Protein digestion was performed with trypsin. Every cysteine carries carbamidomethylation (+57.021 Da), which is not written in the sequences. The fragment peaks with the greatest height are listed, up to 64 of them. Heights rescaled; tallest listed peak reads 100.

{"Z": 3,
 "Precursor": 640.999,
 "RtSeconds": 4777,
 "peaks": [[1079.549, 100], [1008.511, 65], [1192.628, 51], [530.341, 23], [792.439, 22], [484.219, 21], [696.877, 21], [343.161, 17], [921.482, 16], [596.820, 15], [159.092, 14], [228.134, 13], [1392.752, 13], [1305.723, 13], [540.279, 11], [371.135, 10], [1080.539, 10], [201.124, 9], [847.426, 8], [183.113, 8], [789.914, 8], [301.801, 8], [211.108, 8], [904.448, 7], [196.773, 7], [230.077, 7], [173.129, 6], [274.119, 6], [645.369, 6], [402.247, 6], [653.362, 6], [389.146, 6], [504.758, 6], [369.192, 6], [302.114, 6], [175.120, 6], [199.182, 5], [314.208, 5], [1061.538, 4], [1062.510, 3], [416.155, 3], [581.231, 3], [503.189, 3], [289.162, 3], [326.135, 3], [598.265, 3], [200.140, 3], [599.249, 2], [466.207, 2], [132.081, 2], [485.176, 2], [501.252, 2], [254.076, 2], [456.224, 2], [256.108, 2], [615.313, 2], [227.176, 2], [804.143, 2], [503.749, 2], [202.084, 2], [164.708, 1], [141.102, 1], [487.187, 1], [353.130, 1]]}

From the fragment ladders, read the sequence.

Precursor (3+) at m/z 640.999: neutral mass 1919.975 Da.

Reading the y ions from the C-terminus, with water plus a proton (19.018) as the start:
y1 175.120: +156.102 = R
y2 289.162: +114.042 = N
y3 402.247: +113.085 = L/I
y4 530.341: +128.094 = K
y5 645.369: +115.028 = D
y6 792.439: +147.070 = F
y7 921.482: +129.043 = E
y8 1008.511: +87.029 = S
y9 1079.549: +71.038 = A
y10 1192.628: +113.079 = L/I
y11 1305.723: +113.095 = L/I
y12 1392.752: +87.029 = S
Gap between the last y ion and the whole peptide (MH+): 528.23 = an unread stretch

b ions read from the N-terminal end; the starting point is a proton (1.007):
b2 228.134: +227.127 = a gap that fits A + R, or L/I + N, or Q + V (order open)
b3 343.161: +115.027 = D

The complement of y 1392.752 lies 186.08 from b 343.161: W

So far the sequence reads <227.127>DWSLLASEFDKLNR, with masses in place of the unread parts. L is written for L/I.

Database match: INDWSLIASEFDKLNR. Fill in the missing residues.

IN weighs 227.127, for the gap of 227.127.
Calculated mass 1919.974 Da; observed 1919.975 Da.

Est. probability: 99%
Labelled peaks: 1079.549 -> y9, 1008.511 -> y8, 1192.628 -> y10, 530.341 -> y4, 792.439 -> y6, 696.877 -> y12 2+, 343.161 -> b3, 921.482 -> y7, 596.820 -> y10 2+, 159.092 -> imm(W), 228.134 -> b2, 1392.752 -> y12, 1305.723 -> y11, 540.279 -> y9 2+, 371.135 -> DWS-H2O internal, 201.124 -> SL internal, 847.426 -> y14 2+, 183.113 -> SL-H2O internal, 789.914 -> y13 2+, 211.108 -> b2-NH3, 904.448 -> y15 2+, 230.077 -> ND internal, 173.129 -> SL-CO internal, 274.119 -> WS internal, 645.369 -> y5, 402.247 -> y3, 653.362 -> y11 2+, 389.146 -> DWS internal, 504.758 -> y8 2+, 302.114 -> DW internal, 175.120 -> y1, 199.182 -> LI-CO internal, 314.208 -> SLI internal, 1061.538 -> y9-H2O, 1062.510 -> y9-NH3, 416.155 -> NDW internal, 503.189 -> NDWS internal, 289.162 -> y2, 326.135 -> b3-NH3, 598.265 -> b5-H2O, 200.140 -> a2, 599.249 -> b5-NH3, 256.108 -> WS-H2O internal, 227.176 -> LI internal, 202.084 -> ND-CO internal